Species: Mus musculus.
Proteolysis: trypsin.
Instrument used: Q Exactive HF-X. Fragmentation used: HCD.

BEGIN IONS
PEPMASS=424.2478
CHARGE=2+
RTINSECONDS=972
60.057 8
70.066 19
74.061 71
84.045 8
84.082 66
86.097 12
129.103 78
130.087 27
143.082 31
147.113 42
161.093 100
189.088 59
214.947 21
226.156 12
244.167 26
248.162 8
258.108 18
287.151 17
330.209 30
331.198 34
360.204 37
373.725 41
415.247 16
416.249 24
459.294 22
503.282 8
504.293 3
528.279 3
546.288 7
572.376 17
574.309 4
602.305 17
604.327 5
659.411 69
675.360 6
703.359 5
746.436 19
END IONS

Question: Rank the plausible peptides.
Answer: TSSIKSPK 99%

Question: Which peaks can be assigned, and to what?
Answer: imm(P) = 70.066, a1 = 74.061, imm(K-NH3) = 84.082, imm(L/I) = 86.097, y1-H2O = 129.103, y1-NH3 = 130.087, y1 = 147.113, a2 = 161.093, b2 = 189.088, y2-H2O = 226.156, y2 = 244.167, b3-H2O = 258.108, y6^2 = 330.209, y3 = 331.198, y7^2 = 373.725, precursor-H2O^2 = 415.247, int. SSIK = 416.249, y4 = 459.294, y5 = 572.376, b6 = 604.327, y6 = 659.411, y7 = 746.436

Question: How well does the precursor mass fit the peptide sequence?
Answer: The calculated m/z comes out at 424.2478, for an error of 0.0 ppm.

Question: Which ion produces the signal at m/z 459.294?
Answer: The signal at m/z 459.294 corresponds to y4, namely the last 4 residues (KSPK), charge 1+.